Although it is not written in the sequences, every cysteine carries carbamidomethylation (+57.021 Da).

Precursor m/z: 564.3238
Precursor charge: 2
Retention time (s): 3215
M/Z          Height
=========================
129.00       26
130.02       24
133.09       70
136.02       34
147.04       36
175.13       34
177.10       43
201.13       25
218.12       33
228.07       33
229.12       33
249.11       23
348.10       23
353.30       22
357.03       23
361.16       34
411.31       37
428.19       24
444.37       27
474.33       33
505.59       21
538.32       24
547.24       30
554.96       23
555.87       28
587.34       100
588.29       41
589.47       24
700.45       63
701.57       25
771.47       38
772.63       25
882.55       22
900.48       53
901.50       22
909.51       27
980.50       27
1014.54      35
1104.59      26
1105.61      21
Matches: {"INEALLIADR": "99%"}
PTMs: none | Chemical formula: C49H86N14O16 | Monoisotopic mass: 1126.6346 Da | Precursor error: -1.4 ppm | Share of listed intensity explained: 46% | Backbone bonds with an ion: 8 of 9 | Precursor neutral mass: 1126.633 Da | Residues whose order the peaks leave open: A8-D9
Annotation:
175.13 → y1
228.07 → b2
357.03 → b3
361.16 → y3
428.19 → b4
474.33 → y4
587.34 → y5
588.29 → y5 isotope
700.45 → y6
701.57 → y6 isotope
771.47 → y7
772.63 → y7 isotope
882.55 → y8-H2O
900.48 → y8
901.50 → y8 isotope
1014.54 → y9

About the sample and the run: The protease used was trypsin. Fragmentation by HCD; spectra measured on Orbitrap Fusion. Fragment tolerance: 0.5 m/z.